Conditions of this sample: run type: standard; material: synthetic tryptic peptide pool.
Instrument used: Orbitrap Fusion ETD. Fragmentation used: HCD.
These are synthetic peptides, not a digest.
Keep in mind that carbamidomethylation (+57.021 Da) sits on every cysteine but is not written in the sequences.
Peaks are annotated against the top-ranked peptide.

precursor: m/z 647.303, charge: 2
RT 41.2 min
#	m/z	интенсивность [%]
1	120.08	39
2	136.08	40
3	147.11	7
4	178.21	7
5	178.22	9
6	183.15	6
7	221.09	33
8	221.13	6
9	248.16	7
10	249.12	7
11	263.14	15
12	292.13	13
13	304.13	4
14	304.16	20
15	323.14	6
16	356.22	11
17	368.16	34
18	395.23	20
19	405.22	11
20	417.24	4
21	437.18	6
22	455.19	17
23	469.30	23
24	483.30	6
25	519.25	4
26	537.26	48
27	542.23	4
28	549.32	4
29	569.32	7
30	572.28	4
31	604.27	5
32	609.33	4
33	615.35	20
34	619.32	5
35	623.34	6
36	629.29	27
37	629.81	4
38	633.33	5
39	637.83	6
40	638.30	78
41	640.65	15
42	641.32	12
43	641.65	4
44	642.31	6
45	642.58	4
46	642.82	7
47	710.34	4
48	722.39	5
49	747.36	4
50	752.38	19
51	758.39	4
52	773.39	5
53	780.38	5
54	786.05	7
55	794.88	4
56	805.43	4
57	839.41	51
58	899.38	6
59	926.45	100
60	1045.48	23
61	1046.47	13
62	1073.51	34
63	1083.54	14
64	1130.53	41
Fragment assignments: 120.08: immonium F | 136.08: immonium Y | 147.11: y1 | 221.09: b2 | 537.26: y9++ | 638.30: p-H2O++ | 752.38: y6 | 1073.51: y9 | 1130.53: y10
Peptide: YGSSFYALEEK (tentative)
Observed mass: 1292.591 Da